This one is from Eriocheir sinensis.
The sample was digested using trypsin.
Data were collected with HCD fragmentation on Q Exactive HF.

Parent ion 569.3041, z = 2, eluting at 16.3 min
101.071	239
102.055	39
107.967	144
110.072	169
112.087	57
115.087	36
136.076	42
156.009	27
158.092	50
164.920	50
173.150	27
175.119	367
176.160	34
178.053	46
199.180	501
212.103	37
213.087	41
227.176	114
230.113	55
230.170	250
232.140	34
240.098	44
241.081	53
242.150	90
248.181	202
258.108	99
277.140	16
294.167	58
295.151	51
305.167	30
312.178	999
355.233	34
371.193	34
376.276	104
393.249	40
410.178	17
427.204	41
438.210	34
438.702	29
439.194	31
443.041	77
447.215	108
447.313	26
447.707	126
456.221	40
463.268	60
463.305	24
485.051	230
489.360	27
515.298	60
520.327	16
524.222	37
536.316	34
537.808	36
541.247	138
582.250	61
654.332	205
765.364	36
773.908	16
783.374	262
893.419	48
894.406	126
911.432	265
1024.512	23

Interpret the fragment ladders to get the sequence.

From precursor m/z 569.3041 and charge 2+, the neutral mass comes to 1136.594 Da.

The y ions, taken from the C-terminus, build up from water plus a proton (19.018):
y1 175.119: +156.101 = R
y2 312.178: +137.059 = H
y3 427.204: +115.026 = D
y4 541.247: +114.043 = N
y5 654.332: +113.085 = L/I
y6 783.374: +129.042 = E
y7 911.432: +128.058 = Q
y8 1024.512: +113.080 = L/I
Delta mass, final y ion to intact peptide (MH+): 113.09 = L/I

Reading the b ions from the N-terminus, with a proton (1.007) as the start:
b2 227.176: +226.169 = a mass that would fit L/I + L/I
b3 355.233: +128.057 = Q

LLQELNDHR is the matched peptide, and its calculated mass is 1136.594 Da. The masses do not tell L from I, so that choice is not read from the ladders.

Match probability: 99%
Ion assignments: 101.071: imm Q | 102.055: imm E | 110.072: imm H | 112.087: imm R-NH3 | 158.092: y1-NH3 | 175.119: y1 | 199.180: a2 | 227.176: b2 | 230.113: internal QE-CO | 240.098: internal QE-H2O | 242.150: internal LQ | 258.108: internal QE | 294.167: y2-H2O | 295.151: y2-NH3 | 312.178: y2 | 355.233: b3 | 371.193: internal LQE | 410.178: y3-NH3 | 427.204: y3 | 447.215: y7-H2O²⁺ | 447.707: y7-NH3²⁺ | 456.221: y7²⁺ | 524.222: y4-NH3 | 541.247: y4 | 654.332: y5 | 765.364: y6-H2O | 783.374: y6 | 893.419: y7-H2O | 894.406: y7-NH3 | 911.432: y7 | 1024.512: y8